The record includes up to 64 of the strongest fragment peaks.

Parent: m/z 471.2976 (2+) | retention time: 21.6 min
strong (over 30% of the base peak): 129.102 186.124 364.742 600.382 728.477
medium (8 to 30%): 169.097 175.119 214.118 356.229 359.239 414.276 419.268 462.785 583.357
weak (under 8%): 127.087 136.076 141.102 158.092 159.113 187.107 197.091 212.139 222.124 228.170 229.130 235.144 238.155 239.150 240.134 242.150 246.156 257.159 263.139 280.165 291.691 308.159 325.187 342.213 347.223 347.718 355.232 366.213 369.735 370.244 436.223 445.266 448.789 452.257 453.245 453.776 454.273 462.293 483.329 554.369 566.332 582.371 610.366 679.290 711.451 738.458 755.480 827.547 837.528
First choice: NVKQILAR (confidence 99%)
Elemental formula: C41H76N14O11
Theoretical neutral mass: 940.5818 Da
Share of listed intensity explained: 75%
Neutral mass: 940.581 Da
Fragment matches: 158.092 = y1-NH3, 175.119 = y1, 186.124 = a2, 197.091 = b2-NH3, 214.118 = b2, 228.170 = int VK, 229.130 = y2-NH3, 242.150 = int QI, 246.156 = y2, 257.159 = int KQ, 325.187 = b3-NH3, 342.213 = b3, 355.232 = int QIL, 356.229 = y6-NH3 2+, 359.239 = y3, 364.742 = y6 2+, 370.244 = int KQI, 414.276 = y7 2+, 452.257 = b4-H2O, 453.245 = b4-NH3, 462.293 = p-H2O 2+, 462.785 = p-NH3 2+, 483.329 = int KQIL, 566.332 = b5-NH3, 583.357 = b5, 600.382 = y5, 711.451 = y6-NH3, 728.477 = y6, 827.547 = y7

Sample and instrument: Sample conditions: run type: standard. Fragmented using HCD. The peptides are synthetic standards.